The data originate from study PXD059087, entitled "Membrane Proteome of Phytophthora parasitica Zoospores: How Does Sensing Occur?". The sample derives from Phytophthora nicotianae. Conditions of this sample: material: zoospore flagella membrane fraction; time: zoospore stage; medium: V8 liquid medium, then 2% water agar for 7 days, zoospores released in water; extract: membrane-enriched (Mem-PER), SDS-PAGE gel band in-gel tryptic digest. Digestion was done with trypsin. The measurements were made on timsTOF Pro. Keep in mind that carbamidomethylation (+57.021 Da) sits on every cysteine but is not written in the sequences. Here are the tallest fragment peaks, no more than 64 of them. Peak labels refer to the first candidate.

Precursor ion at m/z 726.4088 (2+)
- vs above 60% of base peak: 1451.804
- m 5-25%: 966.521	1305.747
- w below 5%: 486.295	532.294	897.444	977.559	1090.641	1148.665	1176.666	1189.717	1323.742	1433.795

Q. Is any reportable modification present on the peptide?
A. No modifications to list.

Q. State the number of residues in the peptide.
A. The peptide is 12 residues long.

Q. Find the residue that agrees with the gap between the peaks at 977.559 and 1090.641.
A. The distance between the peaks is 113.082, which fits the residue mass of leucine or isoleucine (L/I), 113.084.

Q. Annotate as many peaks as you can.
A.
486.295,y4
977.559,y8
1090.641,y9 +I
1189.717,y10 +V
966.521,b8
532.294,b9++ +P
1176.666,b10 +L
1148.665,a10
1451.804,precursor

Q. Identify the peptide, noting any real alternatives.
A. FDVITRPHPLEK
Match probability: 0.99

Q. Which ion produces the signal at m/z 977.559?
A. Identity of m/z 977.559: y8 - the last 8 residues (TRPHPLEK), charge 1+.

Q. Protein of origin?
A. Adenylosuccinate synthetase (L915_01390, W2HMI9), residues 537 to 548; number of other genes with the same peptide: 2.

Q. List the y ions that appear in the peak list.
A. y4, y8, y9 and y10.

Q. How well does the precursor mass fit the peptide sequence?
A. Using the theoretical m/z of 726.4039, one obtains an error of +6.7 ppm.